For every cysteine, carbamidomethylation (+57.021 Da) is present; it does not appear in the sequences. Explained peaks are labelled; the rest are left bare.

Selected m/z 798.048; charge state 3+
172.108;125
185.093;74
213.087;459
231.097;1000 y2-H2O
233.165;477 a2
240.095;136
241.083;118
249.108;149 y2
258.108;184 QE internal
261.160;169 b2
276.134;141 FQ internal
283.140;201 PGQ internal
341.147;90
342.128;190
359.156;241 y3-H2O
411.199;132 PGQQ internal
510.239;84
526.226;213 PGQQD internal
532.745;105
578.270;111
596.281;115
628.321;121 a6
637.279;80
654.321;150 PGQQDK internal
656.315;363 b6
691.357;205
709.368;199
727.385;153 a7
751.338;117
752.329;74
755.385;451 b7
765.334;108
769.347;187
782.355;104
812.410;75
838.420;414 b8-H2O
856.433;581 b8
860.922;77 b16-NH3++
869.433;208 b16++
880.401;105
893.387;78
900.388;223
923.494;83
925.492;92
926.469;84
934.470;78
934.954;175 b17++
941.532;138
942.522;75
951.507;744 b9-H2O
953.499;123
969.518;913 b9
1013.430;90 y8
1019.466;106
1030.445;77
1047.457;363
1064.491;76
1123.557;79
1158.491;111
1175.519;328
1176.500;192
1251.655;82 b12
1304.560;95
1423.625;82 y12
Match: FLSNGHVTIPGQQDKDMFQET (confidence 99%)
Mods: none | Molecular formula: C104H158N28O35S | Calculated monoisotopic mass: 2391.1165 Da | Backbone bonds with an ion: 10 of 20 | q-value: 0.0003 | Protein: Myosin-9 (MYH9, P35579) | Residues: 302-322 | Precursor neutral mass: 2391.122 Da | Termini: one end was not made by the enzyme | Stretches of unproven order: F1-L2, S3-H6, P10-Q12, D14-D16, F18-Q19, E20-T21

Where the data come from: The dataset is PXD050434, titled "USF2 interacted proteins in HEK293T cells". Origin (species): Homo sapiens. The sample: strain: HEK293T; material: cells; genotype: overexpression of GFP-USF2; treatment: GFP-Trap pull-down (bait GFP-USF2); extract: GFP-Trap eluate. The peptides come from proteins digested with trypsin. MS/MS on Orbitrap Exploris 240, fragmentation by HCD.